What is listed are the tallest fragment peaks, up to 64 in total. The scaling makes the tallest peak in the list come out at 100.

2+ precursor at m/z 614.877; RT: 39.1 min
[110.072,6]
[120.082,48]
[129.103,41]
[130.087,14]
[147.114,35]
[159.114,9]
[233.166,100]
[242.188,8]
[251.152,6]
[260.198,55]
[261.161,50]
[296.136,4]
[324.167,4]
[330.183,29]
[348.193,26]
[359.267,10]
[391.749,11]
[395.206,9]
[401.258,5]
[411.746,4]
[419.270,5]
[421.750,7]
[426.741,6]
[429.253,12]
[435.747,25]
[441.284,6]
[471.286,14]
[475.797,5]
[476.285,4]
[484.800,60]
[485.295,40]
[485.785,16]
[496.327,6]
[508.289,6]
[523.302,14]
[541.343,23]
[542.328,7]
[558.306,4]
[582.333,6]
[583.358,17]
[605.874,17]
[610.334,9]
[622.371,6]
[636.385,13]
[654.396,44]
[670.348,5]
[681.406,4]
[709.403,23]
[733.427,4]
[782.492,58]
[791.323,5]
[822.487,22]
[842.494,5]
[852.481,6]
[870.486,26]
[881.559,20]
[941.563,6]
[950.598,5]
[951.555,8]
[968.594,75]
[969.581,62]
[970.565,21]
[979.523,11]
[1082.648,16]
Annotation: imm(H) at 110.072, imm(F) at 120.082, y_1-H2O at 129.103, y_1-NH3 at 130.087, y_1 at 147.114, a_2 at 233.166, y_2-H2O at 242.188, y_2 at 260.198, b_2 at 261.161, internal ASH at 296.136, internal SHV at 324.167, b_3-H2O at 330.183, b_3 at 348.193, y_3 at 359.267, y_7²⁺ at 391.749, internal ASHV at 395.206, b_8-H2O²⁺ at 426.741, b_4-H2O at 429.253, b_8²⁺ at 435.747, y_8²⁺ at 441.284, y_9-H2O²⁺ at 475.797, y_9-NH3²⁺ at 476.285, y_9²⁺ at 484.800, y_4 at 496.327, y_10²⁺ at 541.343, y_5 at 583.358, parent-H2O²⁺ at 605.874, y_6-H2O at 636.385, y_6 at 654.396, b_7 at 733.427, y_7 at 782.492, a_8 at 842.494, b_8-H2O at 852.481, b_8 at 870.486, y_8 at 881.559, b_9-H2O at 951.555, y_9 at 968.594, b_10 at 1082.648
Top hit: FLSVKASHVLK
Confidence in the match: 99%
Mods: none; Molecular formula: C58H97N15O14; Monoisotopic mass: 1227.7339 Da; Share of listed intensity explained: 74%; Backbone bonds with an ion: 10 of 10; From protein: Protein kinase C zeta type (PRKCZ, Q05513); Position in protein: 480-490; Taxon: Homo sapiens; Precursor neutral mass: 1227.739 Da; Order taken from the database: none

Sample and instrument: The specimen is from Homo sapiens. The proteins were cleaved with trypsin. Fragmentation = HCD.